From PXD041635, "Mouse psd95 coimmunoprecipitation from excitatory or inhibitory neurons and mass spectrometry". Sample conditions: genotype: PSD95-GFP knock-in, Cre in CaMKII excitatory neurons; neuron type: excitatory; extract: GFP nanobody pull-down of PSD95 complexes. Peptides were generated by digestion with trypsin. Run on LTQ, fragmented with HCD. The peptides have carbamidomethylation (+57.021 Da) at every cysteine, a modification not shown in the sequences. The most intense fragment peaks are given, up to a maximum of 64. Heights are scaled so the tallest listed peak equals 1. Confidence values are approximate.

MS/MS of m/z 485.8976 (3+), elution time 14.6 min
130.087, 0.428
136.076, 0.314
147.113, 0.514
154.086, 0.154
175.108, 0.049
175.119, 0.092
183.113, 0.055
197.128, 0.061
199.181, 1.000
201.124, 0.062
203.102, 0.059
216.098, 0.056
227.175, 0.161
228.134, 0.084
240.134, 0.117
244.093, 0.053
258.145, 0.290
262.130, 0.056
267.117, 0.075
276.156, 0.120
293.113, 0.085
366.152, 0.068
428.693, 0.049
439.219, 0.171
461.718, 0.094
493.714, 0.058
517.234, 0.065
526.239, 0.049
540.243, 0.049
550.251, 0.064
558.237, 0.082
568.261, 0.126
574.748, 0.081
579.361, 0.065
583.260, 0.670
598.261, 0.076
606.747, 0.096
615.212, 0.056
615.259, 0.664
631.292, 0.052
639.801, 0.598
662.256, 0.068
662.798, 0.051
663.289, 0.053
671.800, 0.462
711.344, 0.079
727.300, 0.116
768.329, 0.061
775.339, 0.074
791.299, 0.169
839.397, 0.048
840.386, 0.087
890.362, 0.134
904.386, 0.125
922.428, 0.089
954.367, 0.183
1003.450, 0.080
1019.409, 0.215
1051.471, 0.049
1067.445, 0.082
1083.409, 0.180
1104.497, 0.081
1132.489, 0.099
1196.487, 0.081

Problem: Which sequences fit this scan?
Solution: {"ILNEM[Oxidation]RDQ[Deamidated]YEK": "99%"}

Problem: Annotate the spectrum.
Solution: 130.09 is y(1)-NH3+; 136.08 is Y immonium; 147.11 is y(1)+; 199.18 is a(2)+; 216.10 is internal-NE-CO; 227.18 is b(2)+; 228.13 is internal-LN; 244.09 is internal-NE; 258.15 is y(2)-H2O+; 276.16 is y(2)+; 293.11 is internal-Q[Deamidated]Y; 439.22 is y(3)+; 461.72 is y(7)-CH4SO++; 493.71 is y(7)++; 526.24 is y(8)-CH4SO++; 550.25 is y(4)-H2O+; 558.24 is y(8)++; 568.26 is y(4)+; 583.26 is y(9)-CH4SO++; 606.75 is y(9)-NH3++; 615.26 is y(9)++; 639.80 is y(10)-CH4SO++; 662.80 is y(10)-H2O++; 663.29 is y(10)-NH3++; 671.80 is y(10)++; 839.40 is y(6)+; 922.43 is y(7)-CH4SO+; 1051.47 is y(8)-CH4SO+

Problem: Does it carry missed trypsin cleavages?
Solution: Yes, 1: after R6.

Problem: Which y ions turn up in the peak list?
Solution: y1, y2, y3, y4, y6, y7, y8, y9 and y10.